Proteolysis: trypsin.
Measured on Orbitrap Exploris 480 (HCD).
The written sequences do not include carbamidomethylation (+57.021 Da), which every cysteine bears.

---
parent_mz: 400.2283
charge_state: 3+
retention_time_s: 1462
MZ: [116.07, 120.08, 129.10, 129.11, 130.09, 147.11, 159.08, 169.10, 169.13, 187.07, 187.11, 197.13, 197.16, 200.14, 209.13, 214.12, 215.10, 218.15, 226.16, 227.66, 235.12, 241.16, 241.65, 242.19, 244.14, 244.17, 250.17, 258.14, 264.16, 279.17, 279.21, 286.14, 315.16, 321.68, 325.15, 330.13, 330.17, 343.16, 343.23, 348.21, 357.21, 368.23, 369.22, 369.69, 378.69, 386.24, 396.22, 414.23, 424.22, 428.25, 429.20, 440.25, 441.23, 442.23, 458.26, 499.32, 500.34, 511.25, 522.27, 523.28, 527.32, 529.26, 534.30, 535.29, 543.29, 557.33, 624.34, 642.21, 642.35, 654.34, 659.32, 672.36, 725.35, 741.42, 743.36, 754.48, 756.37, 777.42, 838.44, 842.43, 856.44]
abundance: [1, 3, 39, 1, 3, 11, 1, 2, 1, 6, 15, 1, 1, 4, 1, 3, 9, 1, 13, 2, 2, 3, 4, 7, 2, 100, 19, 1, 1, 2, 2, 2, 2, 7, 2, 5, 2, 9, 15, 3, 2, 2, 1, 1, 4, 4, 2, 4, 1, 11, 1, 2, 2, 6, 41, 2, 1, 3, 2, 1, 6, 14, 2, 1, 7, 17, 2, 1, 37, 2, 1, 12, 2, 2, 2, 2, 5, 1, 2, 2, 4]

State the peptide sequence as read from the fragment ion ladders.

Precursor m/z 400.2283, charge 3+, neutral mass 1197.663 Da.

y ladder, read from the C-terminal end, beginning with water plus a proton (19.018):
y1 147.11: +128.09 = K
y2 244.17: +97.06 = P
y3 343.23: +99.06 = V
y4 458.26: +115.03 = D
y5 557.33: +99.07 = V
y6 672.36: +115.03 = D
Mass difference, last y ion to MH+: 526.31 = residues left unassigned

From the N-terminus, the b series, with one proton (1.007) as its origin:
b2 242.19: +241.18 = possibly K + L/I (order not shown)
b(n) 428.25: +186.06 = possibly W, or A + D, or E + G (order not shown)
b(n) 527.32: +99.07 = V
b(n) 642.35: +115.03 = D
b(n) 741.42: +99.07 = V
b(n) 856.44: +115.02 = D
What remains between the final b ion and the whole peptide (MH+, less water)? 324.22 = residues left unassigned

The steps fix [241.18 Da][186.06 Da]VDVDVPK, where a mass stands for residues that they leave open.

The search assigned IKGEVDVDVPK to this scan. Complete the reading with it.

The gap of 241.18 is IK, calculated 241.179.
The gap of 186.06 is GE, calculated 186.064.
Calculated mass 1197.661 Da; observed 1197.663 Da.

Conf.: 99%
Labelled peaks: y1-18 129.10 | y1-17 130.09 | y1 147.11 | GE-28 internal 159.08 | VP-28 internal 169.13 | GE internal 187.07 | VD-28 internal 187.11 | VP internal 197.13 | VD internal 215.10 | y2-18 226.16 | b2 242.19 | y2 244.17 | b5(2+) 264.16 | y5(2+) 279.17 | GEV internal 286.14 | KGE internal 315.16 | b6(2+) 321.68 | DVD internal 330.13 | y3 343.23 | KGEV internal 414.23 | b4 428.25 | VDVD internal 429.20 | y4-18 440.25 | y4-17 441.23 | y4 458.26 | a5 499.32 | b5 527.32 | y10(2+) 543.29 | y5 557.33 | b6-18 624.34 | b6 642.35 | y6-18 654.34 | y6 672.36 | b7 741.42 | b8-18 838.44 | b8 856.44